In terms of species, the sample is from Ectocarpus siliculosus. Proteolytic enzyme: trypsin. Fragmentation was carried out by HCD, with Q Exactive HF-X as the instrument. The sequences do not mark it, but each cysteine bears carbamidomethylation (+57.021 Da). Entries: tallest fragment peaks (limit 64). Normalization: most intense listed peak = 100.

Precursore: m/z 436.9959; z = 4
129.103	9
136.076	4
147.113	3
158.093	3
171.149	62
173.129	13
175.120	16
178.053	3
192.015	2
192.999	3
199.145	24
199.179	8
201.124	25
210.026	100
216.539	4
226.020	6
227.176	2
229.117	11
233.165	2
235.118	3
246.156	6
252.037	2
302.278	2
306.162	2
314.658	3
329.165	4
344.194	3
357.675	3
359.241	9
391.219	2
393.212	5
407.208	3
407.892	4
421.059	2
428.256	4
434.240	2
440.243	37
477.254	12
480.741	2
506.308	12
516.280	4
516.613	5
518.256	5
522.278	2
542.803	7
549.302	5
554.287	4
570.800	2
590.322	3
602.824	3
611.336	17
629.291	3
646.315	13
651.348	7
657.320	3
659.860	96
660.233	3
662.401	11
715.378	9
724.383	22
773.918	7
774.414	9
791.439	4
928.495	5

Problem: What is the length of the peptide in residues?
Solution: 15 amino acid residues.

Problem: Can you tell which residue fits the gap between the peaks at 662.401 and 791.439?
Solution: It works out to 129.038, which fits glutamate (E) (residue mass 129.043).

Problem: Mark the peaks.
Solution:
* 175.12 = y1 +R
* 246.16 = y2 +A
* 359.24 = y3 +I
* 506.31 = y4 +F
* 662.40 = y6 +GV
* 791.44 = y7 +E
* 928.50 = y8 +H
* 542.80 = y9++ +R
* 611.34 = y10++ +H
* 407.89 = y10+++
* 659.86 = y11++ +P
* 440.24 = y11+++
* 724.38 = y12++ +E
* 773.92 = y13++ +V
* 516.28 = y13+++
* 549.30 = y14+++ +V
* 199.15 = b2 +VV
* 570.80 = b10++
* 158.09 = y1-NH3
* 774.41 = y7-NH3
* 602.82 = y10-NH3++
* 651.35 = y11-NH3++
* 715.38 = y12-H2O++
* 171.15 = a2
* 201.12 = int. VE-CO
* 229.12 = int. VE
* 235.12 = int. PH
* 391.22 = int. PHR
* 657.32 = int. PHRHE
* 516.61 = y13+++ iso1

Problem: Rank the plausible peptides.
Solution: VVVEPHRHEGVFIAR
Conf.: confident

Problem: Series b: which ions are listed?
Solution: b2 and b10.